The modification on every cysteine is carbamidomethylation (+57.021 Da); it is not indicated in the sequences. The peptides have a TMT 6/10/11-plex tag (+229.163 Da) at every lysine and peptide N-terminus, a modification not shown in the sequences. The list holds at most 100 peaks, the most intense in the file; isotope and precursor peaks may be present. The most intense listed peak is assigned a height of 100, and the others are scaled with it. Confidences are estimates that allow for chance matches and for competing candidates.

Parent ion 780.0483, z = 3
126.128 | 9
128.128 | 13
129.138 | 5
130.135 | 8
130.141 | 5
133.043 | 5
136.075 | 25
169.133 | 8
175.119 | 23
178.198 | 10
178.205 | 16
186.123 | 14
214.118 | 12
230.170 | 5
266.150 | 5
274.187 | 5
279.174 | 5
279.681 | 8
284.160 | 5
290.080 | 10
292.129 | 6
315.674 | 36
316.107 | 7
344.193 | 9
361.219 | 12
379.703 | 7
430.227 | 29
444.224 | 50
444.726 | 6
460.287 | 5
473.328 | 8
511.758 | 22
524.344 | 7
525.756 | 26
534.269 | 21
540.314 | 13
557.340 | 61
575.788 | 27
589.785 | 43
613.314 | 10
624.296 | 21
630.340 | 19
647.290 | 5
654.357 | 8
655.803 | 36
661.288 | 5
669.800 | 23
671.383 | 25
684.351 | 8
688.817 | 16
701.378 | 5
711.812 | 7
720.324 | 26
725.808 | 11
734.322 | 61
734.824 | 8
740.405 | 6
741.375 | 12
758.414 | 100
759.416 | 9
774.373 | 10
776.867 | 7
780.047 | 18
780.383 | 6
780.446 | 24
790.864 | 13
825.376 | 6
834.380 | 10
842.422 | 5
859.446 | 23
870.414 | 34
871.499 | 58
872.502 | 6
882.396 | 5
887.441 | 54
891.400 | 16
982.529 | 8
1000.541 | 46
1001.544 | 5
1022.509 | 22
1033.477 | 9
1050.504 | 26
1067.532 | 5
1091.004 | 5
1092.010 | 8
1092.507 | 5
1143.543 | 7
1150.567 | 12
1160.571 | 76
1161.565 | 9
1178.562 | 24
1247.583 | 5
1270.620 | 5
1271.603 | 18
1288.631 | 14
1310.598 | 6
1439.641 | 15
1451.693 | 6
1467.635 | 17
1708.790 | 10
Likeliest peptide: REDAGEYQCEISNPVSVR (0.99)
Calculated monoisotopic mass: 2337.1222 Da; Explained intensity: 78%; Cleavages seen: 15 of 17; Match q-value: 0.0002; From protein: Cell adhesion molecule CEACAM1 (Ceacam1, P31809); Species: Mus musculus; Measured neutral mass: 2337.123 Da
Ions assigned:
m/z 126.128: reporter
m/z 128.128: reporter
m/z 129.138: reporter
m/z 130.135: reporter
m/z 130.141: reporter
m/z 133.043: immonium C(cam)
m/z 136.075: immonium Y
m/z 175.119: y1
m/z 230.170: tag ion
m/z 266.150: int. PVS-H2O
m/z 274.187: y2
m/z 279.174: y5++
m/z 284.160: int. PVS
m/z 290.080: int. CE
m/z 292.129: int. YQ
m/z 315.674: b3++
m/z 344.193: y3-NH3
m/z 361.219: y3
m/z 379.703: b5++
m/z 444.224: b6++
m/z 444.726: b6++ isotope
m/z 460.287: y4
m/z 525.756: b7++
m/z 540.314: y5-NH3
m/z 557.340: y5
m/z 589.785: b8++
m/z 613.314: b3-NH3
m/z 630.340: b3
m/z 654.357: y6-NH3
m/z 661.288: b9-NH3++
m/z 669.800: b9++
m/z 671.383: y6
m/z 684.351: b4-NH3
m/z 701.378: b4
m/z 725.808: b10-NH3++
m/z 734.322: b10++
m/z 734.824: b10++ isotope
m/z 740.405: y7-H2O
m/z 741.375: b5-NH3
m/z 758.414: y7
m/z 759.416: y7 isotope
m/z 774.373: p-NH3+++
m/z 780.047: p+++
m/z 780.383: p+++ isotope
m/z 790.864: b11++
m/z 825.376: b12-H2O++
m/z 834.380: b12++
m/z 859.446: a6
m/z 870.414: b6-NH3
m/z 871.499: y8
m/z 872.502: y8 isotope
m/z 882.396: b13-H2O++
m/z 887.441: b6
m/z 891.400: b13++
m/z 982.529: y9-H2O
m/z 1000.541: y9
m/z 1001.544: y9 isotope
m/z 1022.509: a7
m/z 1033.477: b7-NH3
m/z 1050.504: b7
m/z 1143.543: y10-NH3
m/z 1150.567: a8
m/z 1160.571: y10
m/z 1161.565: y10 isotope
m/z 1178.562: b8
m/z 1270.620: y11-H2O
m/z 1271.603: y11-NH3
m/z 1288.631: y11
m/z 1439.641: a10
m/z 1451.693: y12
m/z 1467.635: b10
m/z 1708.790: y15

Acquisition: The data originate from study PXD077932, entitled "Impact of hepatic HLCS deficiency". The material is from Mus musculus. The sample: run type: fraction series; material: liver; genotype: Hlcs floxed; time: 24 h fasted; tmt mix: eGFP-injected control and iCre-injected Hlcs liver knockout; fraction: 7. The digesting enzyme was trypsin. Instrument: Orbitrap Fusion Lumos, HCD.